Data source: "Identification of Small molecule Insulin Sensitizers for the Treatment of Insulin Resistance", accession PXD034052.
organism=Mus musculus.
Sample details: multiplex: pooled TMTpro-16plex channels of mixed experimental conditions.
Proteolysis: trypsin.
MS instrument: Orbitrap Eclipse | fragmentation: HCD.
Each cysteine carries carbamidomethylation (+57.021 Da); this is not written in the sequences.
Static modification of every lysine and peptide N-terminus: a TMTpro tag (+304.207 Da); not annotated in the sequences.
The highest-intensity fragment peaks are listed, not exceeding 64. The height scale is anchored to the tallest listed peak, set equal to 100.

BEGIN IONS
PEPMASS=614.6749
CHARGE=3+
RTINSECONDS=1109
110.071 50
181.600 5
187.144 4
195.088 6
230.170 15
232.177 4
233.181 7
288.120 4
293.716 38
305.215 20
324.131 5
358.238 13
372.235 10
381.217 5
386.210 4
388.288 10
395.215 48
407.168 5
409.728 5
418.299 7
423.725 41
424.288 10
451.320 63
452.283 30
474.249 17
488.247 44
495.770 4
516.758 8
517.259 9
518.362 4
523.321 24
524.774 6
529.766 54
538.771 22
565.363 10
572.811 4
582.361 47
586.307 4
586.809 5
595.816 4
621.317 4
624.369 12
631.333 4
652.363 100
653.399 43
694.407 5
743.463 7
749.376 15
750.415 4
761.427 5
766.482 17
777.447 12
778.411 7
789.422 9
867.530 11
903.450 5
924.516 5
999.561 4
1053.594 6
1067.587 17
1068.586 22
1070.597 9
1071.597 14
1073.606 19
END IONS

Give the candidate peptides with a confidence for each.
{"FAEHGETLAMK": 0.99}

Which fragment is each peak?
652.36 -> b3, 451.32 -> y1, 529.77 -> b7-H2O 2+, 110.07 -> imm H, 395.22 -> b4 2+, 582.36 -> y2, 488.25 -> b6 2+, 653.40 -> y3, 423.73 -> b5 2+, 452.28 -> b1, 523.32 -> b2, 538.77 -> b7 2+, 305.22 -> whole tag, 766.48 -> y4, 624.37 -> a3, 867.53 -> y5, 424.29 -> a1, 789.42 -> b4, 195.09 -> internal HG, 1053.59 -> y7, 761.43 -> a4, 586.81 -> b8-H2O 2+ M+1, 324.13 -> internal EHG, 586.31 -> b8-H2O 2+, 288.12 -> internal GET, 386.21 -> b4-H2O 2+

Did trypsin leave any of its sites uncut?
No, none.